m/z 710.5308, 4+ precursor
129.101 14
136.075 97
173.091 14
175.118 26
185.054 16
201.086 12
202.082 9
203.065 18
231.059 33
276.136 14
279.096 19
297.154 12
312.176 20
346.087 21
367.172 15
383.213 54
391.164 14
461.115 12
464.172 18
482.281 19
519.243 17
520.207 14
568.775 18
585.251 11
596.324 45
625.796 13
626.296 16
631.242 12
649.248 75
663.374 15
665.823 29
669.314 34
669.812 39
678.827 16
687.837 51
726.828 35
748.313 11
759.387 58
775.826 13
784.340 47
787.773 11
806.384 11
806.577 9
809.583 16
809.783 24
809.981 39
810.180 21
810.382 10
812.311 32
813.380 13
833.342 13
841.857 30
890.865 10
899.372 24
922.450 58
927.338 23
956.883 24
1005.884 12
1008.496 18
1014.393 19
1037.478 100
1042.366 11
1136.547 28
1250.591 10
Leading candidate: M[Oxidation]KDEEYDDDDDN[Deamidated]SNVDYYNVAHR - 95%
Mods: oxidation on M1 and deamidation on N12 | Monoisotopic mass: 2838.0835 Da | Source protein: Transcription regulatory protein SNF2 (SNF2, P22082) | Position in protein: 728-750 | Measured neutral mass: 2838.094 Da | Residues the ladder does not order: M1-K2
Ion assignments: y1 = 175.118, y2 = 312.176, y3 = 383.213, y4 = 482.281, y5 = 596.324, y6 = 759.387, y7 = 922.450, y8 = 1037.478, y8(2+) = 519.243, y9 = 1136.547, y9(2+) = 568.775, y10 = 1250.591, y10(2+) = 625.796, y11(2+) = 669.314, y12(2+) = 726.828, y13(2+) = 784.340, y14(2+) = 841.857, y15(2+) = 899.372, y16(2+) = 956.883, y17(2+) = 1014.393, b2 = 276.136, b3 = 391.164, b4 = 520.207, b5 = 649.248, b6 = 812.311, b7 = 927.338, b7(2+) = 464.172, b8 = 1042.366, y13-NH3(2+) = 775.826, y14-NH3(2+) = 833.342, y17-NH3(2+) = 1005.884, b5-CH4SO = 585.251, b5-H2O = 631.242, b6-CH4SO = 748.313, internal N[Deamidated]S-H2O = 185.054, internal SN = 202.082, internal N[Deamidated]S = 203.065, internal DD = 231.059, internal YD = 279.096, internal DDD = 346.087, internal DDDD = 461.115, Imm-Y = 136.075, y10(2+) M+1 = 626.296, y11(2+) M+1 = 669.812

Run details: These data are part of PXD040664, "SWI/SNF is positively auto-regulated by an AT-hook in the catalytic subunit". Biological source: Saccharomyces cerevisiae. Sample conditions: material: purified SWI/SNF complex bound to nucleosomes; treatment: BS3 crosslinking; dose: 115 uM BS3; time: 2 h crosslinking. The protease used was trypsin. Precursors were fragmented using HCD; instrument: LTQ Orbitrap Elite.